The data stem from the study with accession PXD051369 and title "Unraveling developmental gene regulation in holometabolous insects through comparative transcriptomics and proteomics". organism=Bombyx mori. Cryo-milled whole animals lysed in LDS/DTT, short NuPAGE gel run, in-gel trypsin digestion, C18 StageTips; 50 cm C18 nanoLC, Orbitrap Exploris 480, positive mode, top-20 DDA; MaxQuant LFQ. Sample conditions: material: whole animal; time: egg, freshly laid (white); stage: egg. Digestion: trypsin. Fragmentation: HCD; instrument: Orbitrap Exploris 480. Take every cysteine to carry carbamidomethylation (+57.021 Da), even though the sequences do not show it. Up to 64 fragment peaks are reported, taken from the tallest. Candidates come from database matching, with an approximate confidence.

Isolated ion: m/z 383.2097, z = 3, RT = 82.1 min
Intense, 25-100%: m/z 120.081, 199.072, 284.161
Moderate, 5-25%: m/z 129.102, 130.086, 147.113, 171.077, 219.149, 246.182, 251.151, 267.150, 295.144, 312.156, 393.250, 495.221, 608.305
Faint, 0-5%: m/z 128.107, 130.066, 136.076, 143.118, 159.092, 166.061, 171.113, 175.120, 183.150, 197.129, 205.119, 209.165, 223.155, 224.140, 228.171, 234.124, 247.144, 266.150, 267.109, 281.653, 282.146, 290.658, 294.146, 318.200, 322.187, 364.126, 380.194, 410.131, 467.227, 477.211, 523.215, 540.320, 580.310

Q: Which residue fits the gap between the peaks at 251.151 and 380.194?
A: The interval measures 129.043 and matches glutamate (E), residue mass 129.043.

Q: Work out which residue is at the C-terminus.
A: The residue is lysine (K).

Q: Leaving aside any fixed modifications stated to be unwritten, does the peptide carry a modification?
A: No modifications to list.

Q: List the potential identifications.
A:
* LHEDLFFVK | 99%

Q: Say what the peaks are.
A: 147.113 y(1) +K, 246.182 y(2) +V, 393.250 y(3) +F, 197.129 y(3) 2+, 540.320 y(4) +F, 251.151 b(2) +LH, 380.194 b(3) +E, 495.221 b(4) +D, 608.305 b(5) +L, 129.102 y(1)-H2O, 130.086 y(1)-NH3, 228.171 y(2)-H2O, 477.211 b(4)-H2O, 223.155 a(2), 467.227 a(4), 580.310 a(5), 219.149 internal-FV-CO, 247.144 internal-FV, 267.109 internal-HE, 267.150 internal-FF-CO, 295.144 internal-FF, 120.081 Imm-F

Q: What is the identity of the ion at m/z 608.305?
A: The ion at m/z 608.305 is b(5), corresponding to the first 5 residues (LHEDL), charge 1+.

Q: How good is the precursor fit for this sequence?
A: The calculated value is m/z 383.2097, and the resulting error is -0.1 ppm.

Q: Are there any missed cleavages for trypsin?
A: Missed sites: 0.